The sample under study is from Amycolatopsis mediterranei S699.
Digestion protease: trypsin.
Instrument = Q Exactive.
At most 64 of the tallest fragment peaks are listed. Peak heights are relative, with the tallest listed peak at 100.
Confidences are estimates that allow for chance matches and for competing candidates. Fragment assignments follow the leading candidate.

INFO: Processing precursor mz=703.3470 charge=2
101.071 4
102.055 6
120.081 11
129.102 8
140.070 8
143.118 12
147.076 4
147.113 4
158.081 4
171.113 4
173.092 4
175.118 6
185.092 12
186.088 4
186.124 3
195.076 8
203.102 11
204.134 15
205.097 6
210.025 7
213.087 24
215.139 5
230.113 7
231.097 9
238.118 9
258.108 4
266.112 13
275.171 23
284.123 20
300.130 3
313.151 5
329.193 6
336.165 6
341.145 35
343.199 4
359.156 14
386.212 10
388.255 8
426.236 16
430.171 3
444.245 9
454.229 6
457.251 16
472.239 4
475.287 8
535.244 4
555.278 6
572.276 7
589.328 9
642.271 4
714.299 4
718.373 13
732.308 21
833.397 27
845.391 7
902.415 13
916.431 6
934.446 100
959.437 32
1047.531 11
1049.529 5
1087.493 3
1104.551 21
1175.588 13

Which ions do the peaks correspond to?
102.055  a1+
129.102  y1-H2O+
143.118  internal GI-CO
147.113  y1+
171.113  internal GI
173.092  internal TA
186.124  y2-H2O+
203.102  a2+
204.134  y2+
213.087  b2-H2O+
215.139  internal IT
230.113  internal TAG
231.097  b2+
275.171  y3+
284.123  b3-H2O+
341.145  b4-H2O+
343.199  internal TAGI
359.156  b4+
388.255  y4+
444.245  a5+
454.229  b5-H2O+
472.239  b5+
475.287  y5+
555.278  b6-H2O+
589.328  y6+
718.373  y7+
833.397  y8+
916.431  y9-H2O+
934.446  y9+
1047.531  y10+
1104.551  y11+
1175.588  y12+

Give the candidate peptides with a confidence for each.
ETAGITDENSLAGK - confident

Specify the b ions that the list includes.
b2, b4 and b5.

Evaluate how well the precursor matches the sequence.
By calculation the m/z is 703.3439, which means an error of +4.4 ppm.

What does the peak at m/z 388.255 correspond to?
The peak at m/z 388.255 comes from y4+, that is, the last 4 residues (LAGK), charge 1+.

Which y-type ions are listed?
y1, y2, y3, y4, y5, y6, y7, y8, y9, y10, y11 and y12.